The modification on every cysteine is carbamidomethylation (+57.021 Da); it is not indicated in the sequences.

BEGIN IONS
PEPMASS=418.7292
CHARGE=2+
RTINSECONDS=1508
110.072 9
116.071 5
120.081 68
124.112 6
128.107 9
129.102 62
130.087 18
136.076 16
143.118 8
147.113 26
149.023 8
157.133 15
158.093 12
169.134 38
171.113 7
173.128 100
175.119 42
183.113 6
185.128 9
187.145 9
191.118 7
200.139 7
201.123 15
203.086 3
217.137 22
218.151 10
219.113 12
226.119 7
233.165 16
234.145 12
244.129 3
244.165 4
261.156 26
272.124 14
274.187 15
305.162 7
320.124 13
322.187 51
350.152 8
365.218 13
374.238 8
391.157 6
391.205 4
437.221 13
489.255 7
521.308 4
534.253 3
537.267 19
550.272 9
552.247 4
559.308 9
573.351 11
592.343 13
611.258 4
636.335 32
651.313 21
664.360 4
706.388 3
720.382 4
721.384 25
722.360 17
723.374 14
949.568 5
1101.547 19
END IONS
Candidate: SIVGDFAK
Match confidence: 98%
Molecular formula: C38H61N9O12
Calculated mass: 835.4440 Da
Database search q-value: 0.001
Source protein: sphinganine-1-phosphate aldolase (551593, A0A7M7GS11)
Residues: 521-528
Organism: Apis mellifera
Observed mass: 835.444 Da
Residues whose order the peaks leave open: S1-I2, G4-D5
Assigned peaks: 147.113 is y1, 218.151 is y2, 365.218 is y3, 537.267 is y5, 636.335 is y6, 201.123 is b2, 129.102 is y1-H2O, 130.087 is y1-NH3, 200.139 is y2-H2O, 183.113 is b2-H2O, 173.128 is a2, 272.124 is int(VGD), 320.124 is int(GDF), 120.081 is immonium F

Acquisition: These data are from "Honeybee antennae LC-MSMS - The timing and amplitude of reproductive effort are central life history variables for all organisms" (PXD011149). Origin (species): Apis mellifera. The digest was prepared with trypsin. The instrument in this experiment was Q Exactive.